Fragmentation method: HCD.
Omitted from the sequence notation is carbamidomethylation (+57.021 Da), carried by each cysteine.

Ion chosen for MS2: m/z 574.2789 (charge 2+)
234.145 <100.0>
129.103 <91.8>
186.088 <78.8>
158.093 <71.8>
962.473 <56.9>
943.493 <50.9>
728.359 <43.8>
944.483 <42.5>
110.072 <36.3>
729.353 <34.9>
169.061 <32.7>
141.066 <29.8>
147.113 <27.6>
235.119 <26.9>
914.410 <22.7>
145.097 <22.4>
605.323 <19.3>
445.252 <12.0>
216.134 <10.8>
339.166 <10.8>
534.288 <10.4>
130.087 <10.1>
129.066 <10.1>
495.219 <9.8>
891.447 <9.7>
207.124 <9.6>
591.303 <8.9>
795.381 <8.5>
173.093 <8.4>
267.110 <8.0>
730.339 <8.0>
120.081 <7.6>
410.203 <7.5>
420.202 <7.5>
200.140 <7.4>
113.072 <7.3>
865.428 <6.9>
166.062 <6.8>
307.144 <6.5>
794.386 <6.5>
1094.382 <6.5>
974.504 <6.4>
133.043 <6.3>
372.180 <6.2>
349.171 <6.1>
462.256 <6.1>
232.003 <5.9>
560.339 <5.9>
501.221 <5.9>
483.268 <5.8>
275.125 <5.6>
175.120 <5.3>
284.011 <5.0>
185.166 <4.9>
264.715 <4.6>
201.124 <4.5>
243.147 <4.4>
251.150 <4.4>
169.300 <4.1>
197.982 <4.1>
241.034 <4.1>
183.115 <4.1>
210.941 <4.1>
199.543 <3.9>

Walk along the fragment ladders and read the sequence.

The 2+ precursor at m/z 574.2789 corresponds to a neutral mass of 1146.543 Da.

y series from the C-terminal end, starting value H2O + H+ (19.018):
y1 147.113: +128.095 = K
y2 234.145: +87.032 = S
y3 349.171: +115.026 = D
y4 462.256: +113.085 = L/I
y5 591.303: +129.047 = E
y6 728.359: +137.056 = H
y7 865.428: +137.069 = H
y8 962.473: +97.045 = P
Last y ion to whole peptide (MH+): 185.08 = a gap that may be A + N, or G + Q (this step gives no order)

From a start of one proton (1.007), the b ions read from the N-terminal end:
b2 186.088: +185.081 = a gap that may be A + N, or G + Q (this step gives no order)
b4 420.202: +234.114 = a gap that may be A + Y, or F + S, or H + P (this step gives no order)
b 914.410: +494.208 = a gap that this step does not resolve
Delta mass, final b ion to full peptide (MH+ minus water): 215.13 = a gap that may be K + S (this step gives no order)

So far the sequence reads {185.081}PHHELDSK, with masses in place of the unread parts. L stands for leucine or isoleucine, which have the same mass.

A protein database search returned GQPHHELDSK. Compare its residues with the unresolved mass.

Gap 185.081 -> GQ (185.080)
Whole peptide: calculated 1146.542 Da, measured 1146.543.

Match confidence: 0.99
Identified fragments:
* 110.072 = Imm-H
* 129.103 = y1-18
* 130.087 = y1-17
* 147.113 = y1
* 158.093 = a2
* 169.061 = b2-17
* 186.088 = b2
* 207.124 = PH-28 internal
* 216.134 = y2-18
* 234.145 = y2
* 235.119 = PH internal
* 267.110 = HE internal
* 275.125 = HH internal
* 349.171 = y3
* 372.180 = PHH internal
* 420.202 = b4
* 462.256 = y4
* 495.219 = HELD internal
* 501.221 = b9^2+
* 591.303 = y5
* 728.359 = y6
* 865.428 = y7
* 914.410 = b8
* 962.473 = y8